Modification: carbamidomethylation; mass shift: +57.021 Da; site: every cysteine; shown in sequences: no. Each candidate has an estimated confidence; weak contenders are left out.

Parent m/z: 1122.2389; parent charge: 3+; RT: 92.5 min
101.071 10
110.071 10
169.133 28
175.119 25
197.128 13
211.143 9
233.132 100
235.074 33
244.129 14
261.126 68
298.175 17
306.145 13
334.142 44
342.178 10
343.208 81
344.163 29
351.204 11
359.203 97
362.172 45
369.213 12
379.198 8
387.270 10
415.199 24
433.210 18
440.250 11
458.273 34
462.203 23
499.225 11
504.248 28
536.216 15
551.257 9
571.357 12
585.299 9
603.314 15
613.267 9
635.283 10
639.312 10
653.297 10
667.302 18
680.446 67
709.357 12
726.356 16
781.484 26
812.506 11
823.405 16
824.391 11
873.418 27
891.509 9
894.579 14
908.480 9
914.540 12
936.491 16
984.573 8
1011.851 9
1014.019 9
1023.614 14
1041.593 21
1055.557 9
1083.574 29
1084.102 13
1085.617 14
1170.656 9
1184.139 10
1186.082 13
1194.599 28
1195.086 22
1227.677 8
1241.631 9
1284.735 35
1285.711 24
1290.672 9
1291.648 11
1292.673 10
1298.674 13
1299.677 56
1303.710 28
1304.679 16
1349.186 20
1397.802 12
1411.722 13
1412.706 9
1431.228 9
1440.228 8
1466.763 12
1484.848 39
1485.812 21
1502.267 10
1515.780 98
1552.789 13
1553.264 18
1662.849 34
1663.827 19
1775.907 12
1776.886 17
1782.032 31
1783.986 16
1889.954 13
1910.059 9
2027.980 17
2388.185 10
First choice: no peptide assigned
Neutral mass: 3363.695 Da

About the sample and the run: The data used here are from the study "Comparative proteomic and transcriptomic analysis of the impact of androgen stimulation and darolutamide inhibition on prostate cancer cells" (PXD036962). Taxonomy: Homo sapiens. Sample details: strain: VCaP; material: prostate cancer cell line. Proteins were subjected to digestion with trypsin. Which instrument and fragmentation? Q Exactive Plus and HCD.